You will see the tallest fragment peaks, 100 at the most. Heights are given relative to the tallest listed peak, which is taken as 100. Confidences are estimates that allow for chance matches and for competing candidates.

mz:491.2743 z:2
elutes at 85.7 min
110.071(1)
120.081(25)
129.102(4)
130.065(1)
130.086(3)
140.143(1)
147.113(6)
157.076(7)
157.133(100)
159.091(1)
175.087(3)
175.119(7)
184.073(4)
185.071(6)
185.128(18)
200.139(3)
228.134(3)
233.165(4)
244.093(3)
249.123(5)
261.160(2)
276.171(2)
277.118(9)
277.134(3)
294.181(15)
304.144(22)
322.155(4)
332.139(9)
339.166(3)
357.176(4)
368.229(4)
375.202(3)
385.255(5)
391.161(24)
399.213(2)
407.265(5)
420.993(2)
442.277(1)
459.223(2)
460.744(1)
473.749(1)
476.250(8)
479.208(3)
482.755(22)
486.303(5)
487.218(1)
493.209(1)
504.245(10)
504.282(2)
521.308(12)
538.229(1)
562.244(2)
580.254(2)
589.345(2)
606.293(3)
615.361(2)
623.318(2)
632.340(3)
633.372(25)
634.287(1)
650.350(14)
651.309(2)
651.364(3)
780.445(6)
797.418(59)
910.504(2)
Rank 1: AIFENLFK, probability 99%
Modifications: none; Elemental formula: C48H72N10O12; Mass error: +0.9 ppm; Matched intensity: 70%; Backbone bonds with an ion: 7 of 7; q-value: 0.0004; Organism: Phaffia rhodozyma; Measured neutral mass: 980.534 Da
Fragment matches: 120.08 F immonium, 129.10 y1-18, 130.09 y1-17, 147.11 y1, 157.13 a2, 185.13 b2, 200.14 NL-28 internal, 228.13 NL internal, 244.09 EN internal, 249.12 FE-28 internal, 261.16 y4^2, 276.17 y2-18, 277.12 FE internal, 294.18 y2, 339.17 ENL-18 internal, 357.18 ENL internal, 375.20 NLF internal, 391.16 FEN internal, 399.21 y6^2, 407.27 y3, 482.76 prec-17^2, 504.25 IFEN internal, 504.28 y4-17, 521.31 y4, 632.34 y5-18, 650.35 y5, 797.42 y6, 910.50 y7

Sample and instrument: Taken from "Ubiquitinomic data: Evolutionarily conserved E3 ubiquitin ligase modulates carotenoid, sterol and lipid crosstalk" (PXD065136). Species: Phaffia rhodozyma. Recorded for this sample: strain: CBS 6938; genotype: wild type; material: cells; time: 12 h culture; extract: K-ε-GG ubiquitin remnant peptide enrichment. Proteins were proteolysed with trypsin. Fragment spectra were generated by HCD and measured on Q Exactive HF-X.